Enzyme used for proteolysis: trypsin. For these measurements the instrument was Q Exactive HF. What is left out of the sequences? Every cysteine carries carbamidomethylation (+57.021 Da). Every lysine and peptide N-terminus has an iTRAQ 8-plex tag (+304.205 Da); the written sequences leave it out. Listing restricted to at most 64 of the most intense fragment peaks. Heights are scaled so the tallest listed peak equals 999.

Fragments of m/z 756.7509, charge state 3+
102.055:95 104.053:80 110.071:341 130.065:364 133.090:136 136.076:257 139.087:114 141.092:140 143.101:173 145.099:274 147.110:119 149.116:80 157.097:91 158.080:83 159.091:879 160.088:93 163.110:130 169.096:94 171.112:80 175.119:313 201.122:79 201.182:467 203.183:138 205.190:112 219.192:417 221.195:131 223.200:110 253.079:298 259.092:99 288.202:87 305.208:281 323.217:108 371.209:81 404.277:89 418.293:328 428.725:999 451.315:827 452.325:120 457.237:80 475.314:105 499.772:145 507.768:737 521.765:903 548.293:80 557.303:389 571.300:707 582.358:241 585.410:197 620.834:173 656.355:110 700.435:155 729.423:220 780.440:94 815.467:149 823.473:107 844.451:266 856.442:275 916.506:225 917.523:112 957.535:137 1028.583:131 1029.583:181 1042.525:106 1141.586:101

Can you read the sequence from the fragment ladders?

A neutral mass of 2267.231 Da follows from the precursor at m/z 756.7509 with charge 3+.

y ions in order from the C-terminus, measured from water plus a proton (19.018):
y1 451.315: +432.297 = K(+304.21)
y2 582.358: +131.043 = M
y3 729.423: +147.065 = F
y4 844.451: +115.028 = D
y5 957.535: +113.084 = L/I
y6 1028.583: +71.048 = A
What is left from the last y ion to MH+: 1239.66 = a gap, left open

b series read N-terminus first; origin at a proton (1.007):
b1 418.293: +417.286 = L/I with the terminal +304.21
b2 475.314: +57.021 = G
b? 856.442: +381.128 = a gap, left open
b? 1042.525: +186.083 = W
b? 1141.586: +99.061 = V

Across the two ladders, b 1141.586 to the complement of y 1028.583: 99.08 = V

What the steps support is LG[gap 381.128]WVVALDFMK; they leave the rest open. Read L as L or I.

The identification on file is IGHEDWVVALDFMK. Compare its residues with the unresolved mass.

Gap 381.128 -> HED (381.128)
Peptide mass: 2267.223 Da (calculated).

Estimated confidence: 99%
Peak labels:
mz,ion
102.06,immonium E
104.05,immonium M
110.07,immonium H
159.09,immonium W
171.11,int. VA
371.21,b_4^2
418.29,b_1
428.73,b_5^2
451.32,y_1
475.31,b_2
521.77,b_6^2
571.30,b_7^2
582.36,y_2
620.83,b_8^2
656.36,b_9^2
729.42,y_3
844.45,y_4
856.44,b_5
957.54,y_5
1028.58,y_6
1042.53,b_6
1141.59,b_7